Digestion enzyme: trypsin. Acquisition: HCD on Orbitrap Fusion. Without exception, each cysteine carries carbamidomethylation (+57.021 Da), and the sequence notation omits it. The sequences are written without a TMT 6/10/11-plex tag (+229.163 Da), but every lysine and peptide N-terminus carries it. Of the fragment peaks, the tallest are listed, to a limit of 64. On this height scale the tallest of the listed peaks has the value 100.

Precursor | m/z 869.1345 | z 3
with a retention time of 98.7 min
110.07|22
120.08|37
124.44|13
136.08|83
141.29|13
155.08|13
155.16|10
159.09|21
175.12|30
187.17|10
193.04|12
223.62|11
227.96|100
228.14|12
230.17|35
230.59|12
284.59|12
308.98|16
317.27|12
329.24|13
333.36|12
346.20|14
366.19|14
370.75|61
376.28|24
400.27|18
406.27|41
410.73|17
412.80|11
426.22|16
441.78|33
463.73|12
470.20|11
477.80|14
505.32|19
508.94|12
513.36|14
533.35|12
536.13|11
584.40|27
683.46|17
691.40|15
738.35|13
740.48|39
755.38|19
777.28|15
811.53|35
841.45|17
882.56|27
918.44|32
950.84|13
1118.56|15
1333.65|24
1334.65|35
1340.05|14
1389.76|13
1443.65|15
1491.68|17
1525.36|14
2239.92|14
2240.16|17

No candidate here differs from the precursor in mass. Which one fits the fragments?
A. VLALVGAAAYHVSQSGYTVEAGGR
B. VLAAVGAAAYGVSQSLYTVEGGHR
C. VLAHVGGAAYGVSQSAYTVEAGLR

B
Matching the b and y ions to the spectrum gives 3 for A, 13 for B and 3 for C.

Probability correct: 98%
Explained peaks:
175.12  y(1)
426.22  y(4)
755.38  y(7)
918.44  y(8)
1118.56  y(10)
1333.65  y(12)
329.24  b(1)
513.36  b(3)
584.40  b(4)
683.46  b(5)
740.48  b(6)
811.53  b(7)
882.56  b(8)
738.35  y(7)-NH3
228.14  internal-AVG
110.07  immonium H
136.08  immonium Y
230.17  tag ion
1334.65  y(12) M+1